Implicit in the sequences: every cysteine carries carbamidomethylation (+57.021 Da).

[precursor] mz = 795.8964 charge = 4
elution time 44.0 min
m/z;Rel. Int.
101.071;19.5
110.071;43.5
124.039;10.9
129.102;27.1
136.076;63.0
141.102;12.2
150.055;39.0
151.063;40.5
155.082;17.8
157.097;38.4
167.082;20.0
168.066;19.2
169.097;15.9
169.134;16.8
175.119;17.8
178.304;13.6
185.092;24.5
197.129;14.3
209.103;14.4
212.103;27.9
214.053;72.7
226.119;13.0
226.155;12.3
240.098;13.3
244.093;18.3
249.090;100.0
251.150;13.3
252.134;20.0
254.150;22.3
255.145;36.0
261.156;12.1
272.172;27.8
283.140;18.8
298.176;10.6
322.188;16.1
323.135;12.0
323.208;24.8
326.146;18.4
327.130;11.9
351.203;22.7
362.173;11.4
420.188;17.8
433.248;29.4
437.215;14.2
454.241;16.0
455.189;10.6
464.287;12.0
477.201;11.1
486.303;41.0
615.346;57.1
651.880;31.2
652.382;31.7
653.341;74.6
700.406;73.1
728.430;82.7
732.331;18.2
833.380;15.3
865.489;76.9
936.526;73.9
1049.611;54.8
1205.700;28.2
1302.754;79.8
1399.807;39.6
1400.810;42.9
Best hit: TM[Oxidation]LDQQTDPNNKYDTPPGVLAHLETLPR - firm
Modifications: oxidation on M2 | Precursor error: +0.2 ppm | Bond coverage: 14 of 27 | Protein: Cryptocyanin (O3P69_003807, A0AAW0UDJ7) | Protein's organism: Scylla paramamosain | Measured neutral mass: 3179.556 Da | Order not fixed by the main ion series: T1-M2, Q5-T15, G18-V19, T25-L26
Peak labels: imm Q = 101.071; imm H = 110.071; internal GV-CO = 129.102; imm Y = 136.076; internal PG = 155.082; internal GV = 157.097; y(1) = 175.119; b(2)-CH4SO = 185.092; internal AH = 209.103; internal PN = 212.103; internal DQ = 244.093; b(2) = 249.090; internal HL = 251.150; internal PPG = 252.134; internal PGV = 254.150; y(2)-NH3 = 255.145; y(2) = 272.172; b(3)-CH4SO = 298.176; internal LAH = 322.188; internal PNN = 326.146; internal DPN = 327.130; internal PPGV = 351.203; b(3) = 362.173; y(7)²⁺ = 433.248; internal PNNK = 454.241; internal PPGVL = 464.287; b(4) = 477.201; y(4) = 486.303; y(5) = 615.346; y(12)²⁺ = 651.880; y(12)²⁺ isotope = 652.382; y(13)²⁺ = 700.406; y(6) = 728.430; internal PNNKYD = 732.331; y(7) = 865.489; y(8) = 936.526; y(9) = 1049.611; y(11) = 1205.700; y(12) = 1302.754; y(13) = 1399.807; y(13) isotope = 1400.810

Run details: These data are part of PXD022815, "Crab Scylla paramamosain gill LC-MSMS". Source organism: Scylla paramamosain. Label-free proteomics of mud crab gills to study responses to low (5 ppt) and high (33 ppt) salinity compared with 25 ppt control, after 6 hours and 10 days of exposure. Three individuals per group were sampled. Gill proteins extracted with 8 M urea and sonication, cleaned up, separated by SDS-PAGE in five fractions, in-gel trypsin digestion, fractions pooled; C18 nanoLC with 194 min gradient on Orbitrap Fusion Lumos, DDA HCD; MaxQuant LFQ. Cleaved with trypsin. Spectra were recorded on Orbitrap Fusion Lumos using HCD fragmentation.